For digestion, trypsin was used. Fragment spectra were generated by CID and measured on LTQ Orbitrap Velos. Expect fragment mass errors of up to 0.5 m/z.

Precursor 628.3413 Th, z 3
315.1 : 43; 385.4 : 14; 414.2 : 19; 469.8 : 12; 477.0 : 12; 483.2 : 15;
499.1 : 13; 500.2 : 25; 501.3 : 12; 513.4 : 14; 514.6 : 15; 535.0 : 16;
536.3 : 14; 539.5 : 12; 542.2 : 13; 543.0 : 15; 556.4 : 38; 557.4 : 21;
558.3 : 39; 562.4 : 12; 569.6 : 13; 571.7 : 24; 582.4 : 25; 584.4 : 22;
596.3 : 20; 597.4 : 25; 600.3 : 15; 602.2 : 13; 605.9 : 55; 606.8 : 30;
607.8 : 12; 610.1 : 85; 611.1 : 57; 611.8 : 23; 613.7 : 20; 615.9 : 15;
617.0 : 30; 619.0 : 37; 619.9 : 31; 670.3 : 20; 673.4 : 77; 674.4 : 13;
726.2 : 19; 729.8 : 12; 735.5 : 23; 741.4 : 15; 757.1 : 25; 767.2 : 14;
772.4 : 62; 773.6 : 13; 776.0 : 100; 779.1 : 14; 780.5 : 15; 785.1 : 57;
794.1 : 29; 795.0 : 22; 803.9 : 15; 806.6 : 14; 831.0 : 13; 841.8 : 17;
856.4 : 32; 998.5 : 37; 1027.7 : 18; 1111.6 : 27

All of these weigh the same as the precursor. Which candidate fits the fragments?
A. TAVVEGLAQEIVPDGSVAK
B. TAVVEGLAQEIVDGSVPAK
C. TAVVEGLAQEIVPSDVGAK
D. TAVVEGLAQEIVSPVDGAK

The answer is B. Per candidate, the matched b and y ions number 13 for A, 17 for B, 13 for C and 13 for D.

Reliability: 99%
Peak labels:
m/z 315.1: y3
m/z 414.2: y4
m/z 500.2: b5
m/z 501.3: y5
m/z 556.4: b11²⁺
m/z 558.3: y6
m/z 605.9: b12²⁺
m/z 670.3: b7
m/z 673.4: y7
m/z 674.4: y7+i
m/z 735.5: b15²⁺
m/z 741.4: b8
m/z 757.1: y15²⁺
m/z 772.4: y8
m/z 773.6: y8+i
m/z 776.0: b16-H2O²⁺
m/z 785.1: b16²⁺
m/z 806.6: y16²⁺
m/z 856.4: y17²⁺
m/z 998.5: b10
m/z 1111.6: b11